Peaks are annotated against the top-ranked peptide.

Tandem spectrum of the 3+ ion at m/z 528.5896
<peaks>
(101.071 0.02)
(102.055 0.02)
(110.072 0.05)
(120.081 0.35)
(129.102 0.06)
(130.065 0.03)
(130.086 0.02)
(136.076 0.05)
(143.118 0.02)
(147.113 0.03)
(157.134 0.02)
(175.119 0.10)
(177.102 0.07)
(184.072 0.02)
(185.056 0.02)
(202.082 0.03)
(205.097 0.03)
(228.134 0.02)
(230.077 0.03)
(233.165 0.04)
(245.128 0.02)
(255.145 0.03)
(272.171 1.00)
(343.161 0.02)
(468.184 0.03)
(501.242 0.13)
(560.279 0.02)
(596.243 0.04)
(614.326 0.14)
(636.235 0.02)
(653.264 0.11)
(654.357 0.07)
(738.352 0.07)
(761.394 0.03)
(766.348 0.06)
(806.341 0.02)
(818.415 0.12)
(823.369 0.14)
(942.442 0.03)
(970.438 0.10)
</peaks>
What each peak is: [(175.119, "y1 +R"), (272.171, "y2 +P"), (501.242, "y4 +ND"), (614.326, "y5 +L"), (761.394, "y6 +F"), (818.415, "y7 +G"), (202.082, "b2 +SN"), (468.184, "b4 +EH"), (596.243, "b5 +Q"), (653.264, "b6 +G"), (766.348, "b7 +I"), (823.369, "b8 +G"), (970.438, "b9 +F"), (255.145, "y2-NH3"), (184.072, "b2-H2O"), (185.056, "b2-NH3"), (636.235, "b6-NH3"), (806.341, "b8-NH3"), (738.352, "a7"), (942.442, "a9"), (177.102, "int GF-CO"), (205.097, "int GF"), (228.134, "int LN"), (230.077, "int ND"), (343.161, "int LND"), (101.071, "imm(Q)"), (102.055, "imm(E)"), (110.072, "imm(H)"), (120.081, "imm(F)")]
Proposed sequence: SNEHQGIGFLNDPR
Match confidence: 99%
Modified residues: none
Elemental formula: C67H102N22O23
Precursor mass error: -1.2 ppm
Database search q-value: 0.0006
Measured neutral mass: 1582.747 Da
Residues the ladder does not order: S1-N2, E3-H4, N11-D12

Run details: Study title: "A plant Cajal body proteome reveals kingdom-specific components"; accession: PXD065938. Sample species: Nicotiana benthamiana. Sample conditions: material: leaf; extract: streptavidin-enriched biotinylated proteins; treatment: biotin labelling; method: Q Exactive HF, top7; pooled peak list. The protein sample was treated with trypsin for digestion. The peak lists were processed by MaxQuant, which moves fragments of known charge to their 1+ m/z.